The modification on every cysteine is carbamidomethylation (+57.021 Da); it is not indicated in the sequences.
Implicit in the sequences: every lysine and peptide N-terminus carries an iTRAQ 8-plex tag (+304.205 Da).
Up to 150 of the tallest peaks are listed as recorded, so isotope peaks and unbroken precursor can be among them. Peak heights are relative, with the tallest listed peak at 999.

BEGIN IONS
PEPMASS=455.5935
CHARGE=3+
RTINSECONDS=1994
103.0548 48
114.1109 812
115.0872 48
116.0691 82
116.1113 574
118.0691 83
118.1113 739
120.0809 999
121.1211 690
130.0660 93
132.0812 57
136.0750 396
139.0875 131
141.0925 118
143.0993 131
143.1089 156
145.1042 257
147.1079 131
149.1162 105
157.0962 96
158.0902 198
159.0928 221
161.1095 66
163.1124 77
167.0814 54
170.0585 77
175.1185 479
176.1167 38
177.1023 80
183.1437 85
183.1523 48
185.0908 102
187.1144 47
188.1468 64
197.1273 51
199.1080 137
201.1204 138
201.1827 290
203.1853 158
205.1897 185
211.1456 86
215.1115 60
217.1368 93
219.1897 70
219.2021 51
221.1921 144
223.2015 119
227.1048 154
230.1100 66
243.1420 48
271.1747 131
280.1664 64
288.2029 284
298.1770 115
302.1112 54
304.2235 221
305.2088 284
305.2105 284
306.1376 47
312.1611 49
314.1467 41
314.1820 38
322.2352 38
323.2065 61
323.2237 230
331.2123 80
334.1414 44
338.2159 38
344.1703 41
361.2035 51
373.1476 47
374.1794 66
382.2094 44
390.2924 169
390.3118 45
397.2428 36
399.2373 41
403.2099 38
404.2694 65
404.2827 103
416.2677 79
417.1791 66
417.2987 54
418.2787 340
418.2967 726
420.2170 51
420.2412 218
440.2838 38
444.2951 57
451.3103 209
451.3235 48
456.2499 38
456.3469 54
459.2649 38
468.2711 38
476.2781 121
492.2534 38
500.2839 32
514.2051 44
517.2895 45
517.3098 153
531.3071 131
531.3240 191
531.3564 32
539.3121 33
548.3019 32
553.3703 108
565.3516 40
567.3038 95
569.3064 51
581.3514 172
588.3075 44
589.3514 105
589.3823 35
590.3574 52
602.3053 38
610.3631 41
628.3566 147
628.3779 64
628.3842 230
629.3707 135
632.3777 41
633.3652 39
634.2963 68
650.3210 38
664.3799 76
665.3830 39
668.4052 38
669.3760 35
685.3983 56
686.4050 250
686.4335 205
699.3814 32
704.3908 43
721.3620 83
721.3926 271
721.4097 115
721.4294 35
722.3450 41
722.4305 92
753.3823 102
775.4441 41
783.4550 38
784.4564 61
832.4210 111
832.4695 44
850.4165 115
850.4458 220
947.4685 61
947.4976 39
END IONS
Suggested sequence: LPEGFTQLR (prob. 99%)
PTMs: only the fixed ones; Elemental formula: C55[13C]7H101N16[15N]O17; Monoisotopic mass: 1363.7767 Da; Precursor mass error: -13.2 ppm; Explained intensity: 32%; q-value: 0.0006; Order not fixed by the main ion series: none
Matched peaks: 114.1109: reporter ion, 116.1113: reporter ion, 118.1113: reporter ion, 121.1211: reporter ion, 158.0902: y1-NH3, 175.1185: y1, 271.1747: y2-NH3, 288.2029: y2, 305.2105: cleaved tag, 334.1414: EGF internal, 361.2035: y6^2, 399.2373: y3-NH3, 416.2677: y3, 418.2967: b1, 500.2839: y4-NH3, 517.3098: y4, 664.3799: y5, 665.3830: y5+i, 721.3926: y6, 832.4210: y7-H2O, 850.4458: y7, 947.4976: y8

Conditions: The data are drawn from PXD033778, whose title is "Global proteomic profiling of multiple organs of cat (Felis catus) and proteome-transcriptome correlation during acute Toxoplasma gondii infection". Biological source: Felis catus. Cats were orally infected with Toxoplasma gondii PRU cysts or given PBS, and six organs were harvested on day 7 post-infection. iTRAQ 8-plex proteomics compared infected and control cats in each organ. The sample: time: 7 days post-infection. Enzymatic digestion was performed using trypsin. The peptides were measured on TripleTOF 5600.